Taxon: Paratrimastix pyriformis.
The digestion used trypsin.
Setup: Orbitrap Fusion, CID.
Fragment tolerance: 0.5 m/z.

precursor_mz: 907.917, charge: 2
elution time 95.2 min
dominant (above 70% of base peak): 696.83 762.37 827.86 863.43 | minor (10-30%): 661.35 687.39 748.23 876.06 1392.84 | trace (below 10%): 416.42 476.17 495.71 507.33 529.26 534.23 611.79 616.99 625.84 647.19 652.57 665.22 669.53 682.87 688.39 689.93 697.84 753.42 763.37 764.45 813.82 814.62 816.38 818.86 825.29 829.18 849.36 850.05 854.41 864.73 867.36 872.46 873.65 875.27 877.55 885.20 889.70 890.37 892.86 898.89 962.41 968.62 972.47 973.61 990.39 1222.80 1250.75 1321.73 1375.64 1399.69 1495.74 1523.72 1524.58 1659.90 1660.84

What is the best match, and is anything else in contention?
[TMT6plex]-ADRDESSPYAAMMAA
Estimated probability: 0.99
Alternatives: nothing close

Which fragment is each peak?
416.42,b2
661.35,b10++
687.39,b4
688.39,b4 M+1
696.83,b11++
762.37,b12++
816.38,b5
825.29,y8
827.86,b13++
863.43,b14++
898.89,parent-H2O++
972.47,b7-H2O
990.39,b7
1222.80,a9
1250.75,b9
1321.73,b10
1392.84,b11
1399.69,y13
1523.72,b12
1524.58,b12 M+1

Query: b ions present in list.
b2, b4, b5, b7, b9, b10, b11, b12, b13 and b14.